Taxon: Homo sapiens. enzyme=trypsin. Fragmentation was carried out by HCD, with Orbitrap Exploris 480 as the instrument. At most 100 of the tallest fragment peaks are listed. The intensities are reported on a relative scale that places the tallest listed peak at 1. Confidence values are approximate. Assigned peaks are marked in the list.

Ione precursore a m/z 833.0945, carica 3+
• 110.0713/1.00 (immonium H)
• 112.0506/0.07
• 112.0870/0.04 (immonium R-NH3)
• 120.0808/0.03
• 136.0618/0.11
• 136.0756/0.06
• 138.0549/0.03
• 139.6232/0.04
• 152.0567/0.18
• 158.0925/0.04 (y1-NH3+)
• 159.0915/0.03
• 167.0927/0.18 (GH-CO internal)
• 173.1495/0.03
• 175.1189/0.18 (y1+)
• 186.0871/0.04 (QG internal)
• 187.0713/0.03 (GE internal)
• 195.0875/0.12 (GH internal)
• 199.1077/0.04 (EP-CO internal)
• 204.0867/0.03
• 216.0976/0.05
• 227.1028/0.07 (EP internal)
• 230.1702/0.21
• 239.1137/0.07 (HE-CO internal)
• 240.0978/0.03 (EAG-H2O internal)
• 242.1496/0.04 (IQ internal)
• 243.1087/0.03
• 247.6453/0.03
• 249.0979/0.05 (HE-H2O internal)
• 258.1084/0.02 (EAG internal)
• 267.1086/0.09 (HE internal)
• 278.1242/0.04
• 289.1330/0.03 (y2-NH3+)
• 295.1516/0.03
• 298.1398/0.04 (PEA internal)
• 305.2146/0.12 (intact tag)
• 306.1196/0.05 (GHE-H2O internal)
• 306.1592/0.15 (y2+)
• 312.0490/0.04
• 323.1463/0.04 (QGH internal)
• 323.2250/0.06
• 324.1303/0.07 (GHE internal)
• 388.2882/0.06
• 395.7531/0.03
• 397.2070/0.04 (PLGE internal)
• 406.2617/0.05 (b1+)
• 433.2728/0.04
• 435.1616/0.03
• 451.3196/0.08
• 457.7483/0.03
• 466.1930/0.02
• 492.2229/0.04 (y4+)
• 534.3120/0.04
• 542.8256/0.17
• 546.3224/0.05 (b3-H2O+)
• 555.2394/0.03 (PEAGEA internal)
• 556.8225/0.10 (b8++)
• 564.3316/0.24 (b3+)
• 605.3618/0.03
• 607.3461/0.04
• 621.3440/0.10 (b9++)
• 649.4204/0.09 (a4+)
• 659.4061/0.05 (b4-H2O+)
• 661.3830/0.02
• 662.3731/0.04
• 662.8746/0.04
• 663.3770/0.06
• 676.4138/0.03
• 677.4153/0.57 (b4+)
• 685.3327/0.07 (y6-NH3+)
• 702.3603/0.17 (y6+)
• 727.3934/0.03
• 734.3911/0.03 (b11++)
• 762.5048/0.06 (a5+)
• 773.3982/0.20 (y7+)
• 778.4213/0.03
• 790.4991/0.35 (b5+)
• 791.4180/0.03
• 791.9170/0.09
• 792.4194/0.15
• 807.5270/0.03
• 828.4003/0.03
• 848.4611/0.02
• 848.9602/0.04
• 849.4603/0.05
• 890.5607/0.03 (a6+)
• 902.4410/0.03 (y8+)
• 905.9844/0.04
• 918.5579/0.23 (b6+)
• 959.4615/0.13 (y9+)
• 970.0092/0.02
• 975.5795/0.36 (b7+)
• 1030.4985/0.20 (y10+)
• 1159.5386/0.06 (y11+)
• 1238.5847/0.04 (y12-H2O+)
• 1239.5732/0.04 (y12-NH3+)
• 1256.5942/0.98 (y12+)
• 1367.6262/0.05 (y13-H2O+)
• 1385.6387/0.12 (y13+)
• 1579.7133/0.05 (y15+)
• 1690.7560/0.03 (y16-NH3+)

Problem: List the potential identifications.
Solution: (tmtpro)-TGTLIQGHEPEAGEAPLGEMR
Reliability: almost certain, 99%

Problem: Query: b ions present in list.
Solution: b1, b3, b4, b5, b6, b7, b8, b9 and b11.

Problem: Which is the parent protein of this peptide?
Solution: Zinc finger protein 516 (ZNF516, Q92618), residues 86 to 106.

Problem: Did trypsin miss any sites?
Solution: Missed sites: 0.